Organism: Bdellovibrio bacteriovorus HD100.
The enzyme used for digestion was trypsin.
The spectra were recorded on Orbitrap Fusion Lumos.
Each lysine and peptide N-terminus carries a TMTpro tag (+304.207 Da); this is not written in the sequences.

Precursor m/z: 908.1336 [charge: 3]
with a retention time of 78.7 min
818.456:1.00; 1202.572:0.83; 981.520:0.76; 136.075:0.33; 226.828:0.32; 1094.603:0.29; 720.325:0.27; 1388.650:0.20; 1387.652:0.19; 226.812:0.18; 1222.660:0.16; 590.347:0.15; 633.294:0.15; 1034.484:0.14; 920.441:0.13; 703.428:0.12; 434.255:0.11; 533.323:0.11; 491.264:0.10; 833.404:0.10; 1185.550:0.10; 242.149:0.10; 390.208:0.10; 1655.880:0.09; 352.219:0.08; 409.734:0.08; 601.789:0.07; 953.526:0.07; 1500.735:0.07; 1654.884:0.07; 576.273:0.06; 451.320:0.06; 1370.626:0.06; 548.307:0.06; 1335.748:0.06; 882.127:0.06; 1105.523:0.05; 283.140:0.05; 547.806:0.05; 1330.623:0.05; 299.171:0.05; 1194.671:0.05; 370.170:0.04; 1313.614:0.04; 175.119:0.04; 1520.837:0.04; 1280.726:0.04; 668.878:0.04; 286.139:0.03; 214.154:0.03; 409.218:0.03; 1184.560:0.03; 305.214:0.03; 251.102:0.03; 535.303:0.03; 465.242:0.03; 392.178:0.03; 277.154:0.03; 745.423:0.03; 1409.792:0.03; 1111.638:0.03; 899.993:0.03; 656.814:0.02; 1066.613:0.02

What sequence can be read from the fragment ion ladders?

Taking the precursor at m/z 908.1336 with its charge of 3+, we get a neutral mass of 2721.379 Da.

Stepping through the y ions from the C-terminus, beginning from water plus a proton (19.018):
y1 175.119: +156.101 = R
y3 390.208: +215.089 = a gap consistent with N + T, or Q + S
y(n) 576.273: +186.065 = a gap consistent with W, or A + D, or E + G
y(n) 633.294: +57.021 = G
y(n) 720.325: +87.031 = S
y(n) 833.404: +113.079 = L/I
y(n) 920.441: +87.037 = S
y(n) 1034.484: +114.043 = N
y(n) 1105.523: +71.039 = A
y(n) 1202.572: +97.049 = P
y(n) 1330.623: +128.051 = Q
y(n) 1387.652: +57.029 = G
y(n) 1500.735: +113.083 = L/I
Delta (MH+ - last y): 1221.65 = an open gap

b ions, from the N-terminus, starting at a proton (1.007):
b1 434.255: +433.248 = E with the terminal +304.21
b2 533.323: +99.068 = V
b3 590.347: +57.024 = G
b4 703.428: +113.081 = L/I
b5 818.456: +115.028 = D
b6 981.520: +163.064 = Y
b7 1094.603: +113.083 = L/I
b8 1222.660: +128.057 = Q
b9 1335.748: +113.088 = L/I
b11 1520.837: +185.089 = a gap consistent with A + N, or G + Q

Sequence with mass gaps: EVGLDYLQLGQPANSLSG[186.065][215.089]R. L = Leu or Ile.

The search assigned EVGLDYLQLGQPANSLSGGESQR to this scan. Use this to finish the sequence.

186.065 = GE (calculated 186.064)
215.089 = SQ (calculated 215.091)
Its calculated mass is 2721.389 Da, and the precursor gives 2721.379.

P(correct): 0.99
Identified fragments:
- immonium Y, 136.075
- y1, 175.119
- internal LQ-CO, 214.154
- internal LQ, 242.149
- internal YL, 277.154
- internal GQP, 283.140
- internal GLD, 286.139
- internal QLG, 299.171
- intact tag, 305.214
- internal PANS, 370.170
- y3, 390.208
- internal LDY, 392.178
- b1, 434.255
- b2, 533.323
- y5, 576.273
- b3, 590.347
- y12 2+, 601.789
- y6, 633.294
- y13-H2O 2+, 656.814
- b4, 703.428
- y7, 720.325
- b5, 818.456
- y8, 833.404
- y9, 920.441
- a6, 953.526
- b6, 981.520
- y10, 1034.484
- a7, 1066.613
- b7, 1094.603
- y11, 1105.523
- y12-H2O, 1184.560
- y12-NH3, 1185.550
- a8, 1194.671
- y12, 1202.572
- b8, 1222.660
- y13-NH3, 1313.614
- y13, 1330.623
- b9, 1335.748
- y14-NH3, 1370.626
- y14, 1387.652
- y14 isotope, 1388.650
- y15, 1500.735
- b11, 1520.837